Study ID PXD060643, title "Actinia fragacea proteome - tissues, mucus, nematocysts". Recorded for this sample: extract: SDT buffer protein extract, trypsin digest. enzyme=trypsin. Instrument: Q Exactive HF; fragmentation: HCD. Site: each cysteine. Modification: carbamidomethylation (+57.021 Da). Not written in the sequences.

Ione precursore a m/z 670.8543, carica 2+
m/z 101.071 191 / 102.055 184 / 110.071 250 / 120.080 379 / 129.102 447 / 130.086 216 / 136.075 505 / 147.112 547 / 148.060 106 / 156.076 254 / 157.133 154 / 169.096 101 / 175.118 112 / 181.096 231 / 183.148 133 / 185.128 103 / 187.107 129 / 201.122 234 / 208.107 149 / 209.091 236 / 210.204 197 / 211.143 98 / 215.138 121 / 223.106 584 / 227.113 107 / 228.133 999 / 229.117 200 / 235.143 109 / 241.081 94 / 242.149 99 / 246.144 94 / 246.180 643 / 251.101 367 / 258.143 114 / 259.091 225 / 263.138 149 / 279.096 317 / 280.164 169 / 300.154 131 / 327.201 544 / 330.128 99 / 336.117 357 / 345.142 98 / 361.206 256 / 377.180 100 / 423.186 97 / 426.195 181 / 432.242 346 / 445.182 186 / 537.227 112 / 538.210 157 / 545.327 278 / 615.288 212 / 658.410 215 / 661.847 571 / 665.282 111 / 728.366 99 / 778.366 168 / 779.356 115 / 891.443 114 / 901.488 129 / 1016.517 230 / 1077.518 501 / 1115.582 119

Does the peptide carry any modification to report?
None to report.

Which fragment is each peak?
  101.071 a1
  129.102 y1-H2O
  130.086 y1-NH3
  147.112 y1
  208.107 b2-H2O
  209.091 b2-NH3
  246.180 y2
  300.154 int IAD
  330.128 int VDD
  361.206 y3
  423.186 b4-NH3
  432.242 y4
  537.227 b5-H2O
  538.210 b5-NH3
  545.327 y5
  658.410 y6
  661.847 precursor-H2O++
  665.282 b6-H2O
  778.366 b7-H2O
  779.356 b7-NH3
  901.488 y8
  1016.517 y9
  1077.518 b10-H2O
  1115.582 y10

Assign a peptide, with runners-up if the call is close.
QPVDDQIIADVK
Confidence: near certain

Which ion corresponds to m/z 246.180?
The identity of the m/z 246.180 peak is y2: the last 2 residues (VK), charge 1+.